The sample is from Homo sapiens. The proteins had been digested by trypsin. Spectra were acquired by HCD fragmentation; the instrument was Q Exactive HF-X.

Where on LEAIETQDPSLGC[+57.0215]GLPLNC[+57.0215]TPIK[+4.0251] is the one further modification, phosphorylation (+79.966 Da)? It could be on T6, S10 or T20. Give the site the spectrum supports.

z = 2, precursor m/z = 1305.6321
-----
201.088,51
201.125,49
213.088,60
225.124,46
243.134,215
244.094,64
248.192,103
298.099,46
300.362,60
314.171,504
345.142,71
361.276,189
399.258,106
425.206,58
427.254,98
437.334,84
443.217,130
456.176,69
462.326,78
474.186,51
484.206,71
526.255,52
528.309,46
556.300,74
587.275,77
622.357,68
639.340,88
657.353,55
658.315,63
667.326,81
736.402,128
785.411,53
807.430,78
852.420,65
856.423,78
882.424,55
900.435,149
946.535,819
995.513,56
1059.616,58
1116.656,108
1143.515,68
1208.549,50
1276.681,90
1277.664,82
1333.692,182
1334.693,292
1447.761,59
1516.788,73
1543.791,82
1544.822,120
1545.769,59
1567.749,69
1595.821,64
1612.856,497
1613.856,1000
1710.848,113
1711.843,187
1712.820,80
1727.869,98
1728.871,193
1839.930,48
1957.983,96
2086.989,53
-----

The modification is located at S10, i.e. LEAIETQDPS[+79.9663]LGC[+57.0215]GLPLNC[+57.0215]TPIK[+4.0251]. Evidence: b6 at 657.353, b8 at 900.435 and y15 at 1710.848. Fits S10. Does not fit T6. When tested against y6 at 736.402, y8 at 946.535 and y12 at 1333.692, the placement at S10 holds and the placement at T20 does not.

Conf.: near certain
Peaks accounted for: 201.088 int EA; 213.088 int DP; 225.124 b2-18; 243.134 b2; 244.094 int QD; 314.171 b3; 345.142 int TQD; 361.276 y3; 427.254 b4; 443.217 int EAIE; 462.326 y4; 474.186 int ETQD; 528.309 a5; 556.300 b5; 622.357 y5; 639.340 b6-18; 657.353 b6; 736.402 y6; 785.411 b7; 882.424 b8-18; 900.435 b8; 946.535 y8; 1059.616 y9; 1116.656 y10; 1276.681 y11; 1333.692 y12; 1334.693 y12 isotope; 1612.856 y15-98; 1710.848 y15; 1711.843 y15 isotope; 1727.869 y16-98; 1728.871 y16-98 isotope